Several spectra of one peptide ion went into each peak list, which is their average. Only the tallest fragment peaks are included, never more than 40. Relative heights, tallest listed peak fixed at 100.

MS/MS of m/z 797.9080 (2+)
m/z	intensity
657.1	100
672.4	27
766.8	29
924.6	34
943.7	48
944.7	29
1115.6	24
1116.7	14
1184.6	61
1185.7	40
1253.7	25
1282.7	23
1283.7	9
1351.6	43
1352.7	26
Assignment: AIKS[Phospho]GDSALVSLEPK [85%]; or AIKSGDS[Phospho]ALVSLEPK [10%]
The fragments leave the site open.
Calculated monoisotopic mass: 1593.8015 Da; Cleavages seen: 5 of 14
Ions assigned, assuming the first:
ion	m/z
y13-H3PO4(2+)	657.1
y12-H3PO4	1184.6
y9	943.7
b13	1351.6
y12-H3PO4+i	1185.7
b10-H3PO4	924.6
y9+i	944.7
y6	672.4
b13+i	1352.7
b13-H3PO4	1253.7
y11	1115.6
y12	1282.7
y11+i	1116.7
y12+i	1283.7

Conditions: The sample under study is from Plasmodium falciparum. Fragmentation was done with CID. Low-resolution MS/MS; allow 0.5 m/z on fragment masses.